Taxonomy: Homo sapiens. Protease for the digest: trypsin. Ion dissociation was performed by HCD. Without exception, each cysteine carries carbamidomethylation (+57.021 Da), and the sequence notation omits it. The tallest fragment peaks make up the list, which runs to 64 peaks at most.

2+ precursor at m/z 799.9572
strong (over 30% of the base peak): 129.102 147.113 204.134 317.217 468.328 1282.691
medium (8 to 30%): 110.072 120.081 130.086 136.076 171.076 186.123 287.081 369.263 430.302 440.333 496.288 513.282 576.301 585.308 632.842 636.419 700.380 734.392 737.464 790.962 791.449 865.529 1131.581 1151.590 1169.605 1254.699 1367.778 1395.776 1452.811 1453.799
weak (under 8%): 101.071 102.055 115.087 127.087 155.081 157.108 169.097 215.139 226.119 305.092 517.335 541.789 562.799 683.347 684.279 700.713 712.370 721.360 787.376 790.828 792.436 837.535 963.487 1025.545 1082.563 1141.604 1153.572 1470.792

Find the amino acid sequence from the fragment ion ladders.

The precursor ion at m/z 799.9572 carries charge 2+, so its neutral mass is 1597.900 Da.

From a start of water plus a proton (19.018), the y ions read from the C-terminal end:
y1 147.113: +128.095 = K
y2 204.134: +57.021 = G
y3 317.217: +113.083 = L/I
y4 430.302: +113.085 = L/I
y5 517.335: +87.033 = S
y7 734.392: +217.057 = maybe C(+57.02) + G; order not shown
y9 963.487: +229.095 = maybe Q + T; order not shown
y11 1131.581: +168.094 = maybe A + P; order not shown
MH+ exceeds the last y ion by 467.33, corresponding to unidentified residues

The b series is read from the N-terminus and starts from a proton (1.007):
b ion 369.263: +368.256 = unidentified residues
b ion 468.328: +99.065 = V
b ion 636.419: +168.091 = maybe A + P; order not shown
b ion 737.464: +101.045 = T
b ion 865.529: +128.065 = Q
b ion 1025.545: +160.016 = C(+57.02)
b ion 1169.605: +144.060 = maybe G + S; order not shown
b ion 1282.691: +113.086 = L/I
b ion 1395.776: +113.085 = L/I
b ion 1452.811: +57.035 = G
Mass difference, last b ion to MH+ minus H2O: 128.09 = K

b 1025.545 plus y 517.335 differs from the neutral mass plus two protons by 57.03 = G

Putting the steps together: {368.256}V{168.091}TQCGSLLGK. This is not a full sequence. I and L are not distinguished.

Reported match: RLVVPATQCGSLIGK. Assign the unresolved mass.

368.256 = RLV (calculated 368.254)
168.091 = PA (calculated 168.090)
Peptide mass: 1597.897 Da (calculated).

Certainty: 99%
Explained peaks: Q immonium = 101.07, y1-H2O = 129.10, y1-NH3 = 130.09, y1 = 147.11, internal PA = 169.10, y2-H2O = 186.12, y2 = 204.13, internal CGS-H2O = 287.08, internal CGS = 305.09, y3 = 317.22, b3 = 369.26, y4 = 430.30, a4 = 440.33, b4 = 468.33, b9(2+) = 513.28, y5 = 517.34, b10(2+) = 541.79, b11-H2O(2+) = 576.30, b11(2+) = 585.31, b12-H2O(2+) = 632.84, b6 = 636.42, y7 = 734.39, b7 = 737.46, precursor-NH3(2+) = 791.45, a8 = 837.54, b8 = 865.53, y9 = 963.49, b9 = 1025.55, y11 = 1131.58, b11-H2O = 1151.59, b11 = 1169.61, a12 = 1254.70, b12 = 1282.69, a13 = 1367.78, b13 = 1395.78, b14 = 1452.81